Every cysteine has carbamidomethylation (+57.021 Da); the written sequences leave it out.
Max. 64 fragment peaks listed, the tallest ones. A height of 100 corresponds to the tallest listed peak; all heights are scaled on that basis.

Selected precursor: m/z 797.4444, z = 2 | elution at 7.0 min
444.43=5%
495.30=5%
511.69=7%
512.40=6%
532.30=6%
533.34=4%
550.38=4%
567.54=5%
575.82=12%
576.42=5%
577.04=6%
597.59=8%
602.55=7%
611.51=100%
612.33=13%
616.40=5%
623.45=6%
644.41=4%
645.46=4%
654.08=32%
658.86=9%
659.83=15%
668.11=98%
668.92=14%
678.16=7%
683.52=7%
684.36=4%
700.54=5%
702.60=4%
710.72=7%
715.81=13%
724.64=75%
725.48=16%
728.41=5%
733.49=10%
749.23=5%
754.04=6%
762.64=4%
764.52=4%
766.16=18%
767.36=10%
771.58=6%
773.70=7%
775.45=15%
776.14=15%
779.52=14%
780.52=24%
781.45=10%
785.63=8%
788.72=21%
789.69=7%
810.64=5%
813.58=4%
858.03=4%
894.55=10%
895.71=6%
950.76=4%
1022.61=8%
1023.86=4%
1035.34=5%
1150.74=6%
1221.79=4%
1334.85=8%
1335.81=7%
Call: TRGSNQHLQQALLK
Estimated probability: 0.99
Lower-ranked matches: -
Mods: none
Formula: C67H116N24O21
Calculated mass: 1592.8747 Da
Error: -0.3 ppm
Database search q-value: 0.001
Protein: C2 domain-containing protein (Tb04.29M18.770, Q583I5)
Species: Trypanosoma brucei
Precursor neutral mass: 1592.874 Da
Order taken from the database: T1-Q6
Peak identities:
444.43=5% (y4)
495.30=5% (?)
511.69=7% (?)
512.40=6% (?)
532.30=6% (?)
533.34=4% (?)
550.38=4% (?)
567.54=5% (?)
575.82=12% (b10 2+)
576.42=5% (?)
577.04=6% (?)
597.59=8% (?)
602.55=7% (?)
611.51=100% (b11 2+)
612.33=13% (?)
616.40=5% (a6)
623.45=6% (?)
644.41=4% (b6)
645.46=4% (?)
654.08=32% (?)
658.86=9% (?)
659.83=15% (?)
668.11=98% (b12 2+)
668.92=14% (?)
678.16=7% (?)
683.52=7% (y6-NH3)
684.36=4% (y6-NH3 13C)
700.54=5% (y6)
702.60=4% (?)
710.72=7% (?)
715.81=13% (?)
724.64=75% (b13 2+)
725.48=16% (?)
728.41=5% (?)
733.49=10% (?)
749.23=5% (?)
754.04=6% (?)
762.64=4% (?)
764.52=4% (b7-NH3)
766.16=18% (?)
767.36=10% (?)
771.58=6% (?)
773.70=7% (?)
775.45=15% (?)
776.14=15% (?)
779.52=14% (?)
780.52=24% (?)
781.45=10% (?)
785.63=8% (?)
788.72=21% (p-H2O 2+)
789.69=7% (?)
810.64=5% (?)
813.58=4% (y7)
858.03=4% (?)
894.55=10% (b8)
895.71=6% (b8 13C)
950.76=4% (y8)
1022.61=8% (b9)
1023.86=4% (?)
1035.34=5% (?)
1150.74=6% (b10)
1221.79=4% (b11)
1334.85=8% (b12)
1335.81=7% (b12 13C)

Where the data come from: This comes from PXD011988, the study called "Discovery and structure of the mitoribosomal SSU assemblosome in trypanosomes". Species: Trypanosoma brucei brucei TREU927. The sample: strain: TREU927; material: affinity-purified mitoribosomal small subunit assembly intermediate. Digestion protease: trypsin. Acquisition was done on LTQ Orbitrap Elite. Expect fragment mass errors of up to 0.5 m/z.